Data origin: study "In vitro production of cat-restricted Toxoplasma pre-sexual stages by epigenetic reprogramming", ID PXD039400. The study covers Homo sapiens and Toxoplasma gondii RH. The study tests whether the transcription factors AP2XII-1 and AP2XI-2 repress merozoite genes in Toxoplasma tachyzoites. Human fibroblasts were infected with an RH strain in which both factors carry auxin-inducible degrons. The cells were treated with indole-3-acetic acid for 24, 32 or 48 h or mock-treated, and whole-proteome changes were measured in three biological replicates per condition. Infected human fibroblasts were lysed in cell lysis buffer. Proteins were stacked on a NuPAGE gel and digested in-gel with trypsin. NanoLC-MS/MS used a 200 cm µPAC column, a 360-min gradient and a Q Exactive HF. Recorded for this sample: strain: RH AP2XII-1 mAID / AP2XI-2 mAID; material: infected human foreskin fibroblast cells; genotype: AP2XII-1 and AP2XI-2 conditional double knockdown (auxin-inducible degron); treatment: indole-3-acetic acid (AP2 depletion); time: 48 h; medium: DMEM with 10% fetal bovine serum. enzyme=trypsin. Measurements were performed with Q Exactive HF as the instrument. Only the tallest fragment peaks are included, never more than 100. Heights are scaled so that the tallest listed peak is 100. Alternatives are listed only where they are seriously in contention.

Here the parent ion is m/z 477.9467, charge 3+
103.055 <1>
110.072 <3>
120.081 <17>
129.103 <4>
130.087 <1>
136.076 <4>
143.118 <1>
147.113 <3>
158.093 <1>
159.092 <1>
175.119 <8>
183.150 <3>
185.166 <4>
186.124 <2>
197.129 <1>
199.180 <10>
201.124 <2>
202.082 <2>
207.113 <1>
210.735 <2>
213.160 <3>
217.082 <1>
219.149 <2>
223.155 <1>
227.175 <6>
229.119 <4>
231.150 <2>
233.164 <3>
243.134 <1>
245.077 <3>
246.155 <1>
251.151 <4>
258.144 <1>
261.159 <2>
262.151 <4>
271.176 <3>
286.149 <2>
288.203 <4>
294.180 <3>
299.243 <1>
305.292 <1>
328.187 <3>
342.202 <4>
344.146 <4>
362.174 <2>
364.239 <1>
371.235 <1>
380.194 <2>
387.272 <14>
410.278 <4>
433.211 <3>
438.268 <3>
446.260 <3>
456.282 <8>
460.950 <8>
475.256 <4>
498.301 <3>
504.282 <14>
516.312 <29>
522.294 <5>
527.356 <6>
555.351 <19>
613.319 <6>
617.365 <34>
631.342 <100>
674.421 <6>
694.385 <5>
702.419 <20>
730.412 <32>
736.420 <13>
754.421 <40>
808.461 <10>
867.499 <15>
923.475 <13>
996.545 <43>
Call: KVLDVFVDEVLR (firm, 99%)
Modifications: none
Calculated monoisotopic mass: 1430.8133 Da
Mass error: +3.5 ppm
Matched intensity: 51%
Bonds covered: 8 of 11
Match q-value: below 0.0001
Neutral mass: 1430.818 Da
Residues the ladder does not order: K1-D4
Assigned peaks:
imm(F)	120.081
y1-NH3	158.093
y1	175.119
internal VL-CO	185.166
internal LD-CO	201.124
internal VL	213.160
internal DE-CO	217.082
internal LD	229.119
internal DE	245.077
y2-NH3	271.176
y2	288.203
internal VLD	328.187
internal EVL	342.202
internal VDE	344.146
internal DVF	362.174
y3	387.272
b4-H2O	438.268
b4	456.282
internal LDVF	475.256
y4-H2O	498.301
y4	516.312
a5	527.356
b5	555.351
y5	631.342
a6	674.421
b6	702.419
y6	730.412